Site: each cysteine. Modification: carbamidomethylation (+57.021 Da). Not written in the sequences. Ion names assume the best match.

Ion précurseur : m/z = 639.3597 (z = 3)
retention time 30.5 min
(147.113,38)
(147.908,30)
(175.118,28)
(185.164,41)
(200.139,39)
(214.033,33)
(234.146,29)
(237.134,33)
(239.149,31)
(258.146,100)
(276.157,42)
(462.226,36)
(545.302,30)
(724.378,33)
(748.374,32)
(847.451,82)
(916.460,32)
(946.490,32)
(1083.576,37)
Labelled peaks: 258.146 [y2-18]; 847.451 [y7]; 276.157 [y2]; 147.113 [y1]; 1083.576 [y9]; 724.378 [y12^2]; 237.134 [VH internal]; 748.374 [y6]; 946.490 [y8]; 239.149 [b2-18]
Match: KQIVHNIHVVTELEEK
Confidence: 90%
Modifications: none; Monoisotopic mass: 1915.0527 Da; Mass error: +2.4 ppm; Bond coverage: 7 of 15; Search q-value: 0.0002; Neutral mass: 1915.057 Da; Order taken from the database: K1-V4, H5-I7, T11-E14

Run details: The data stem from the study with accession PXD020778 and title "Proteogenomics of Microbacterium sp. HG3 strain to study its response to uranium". Sample species: Microbacterium sp. Experimental condition: strain: HG3. Cleaved with trypsin. Run on Q Exactive HF.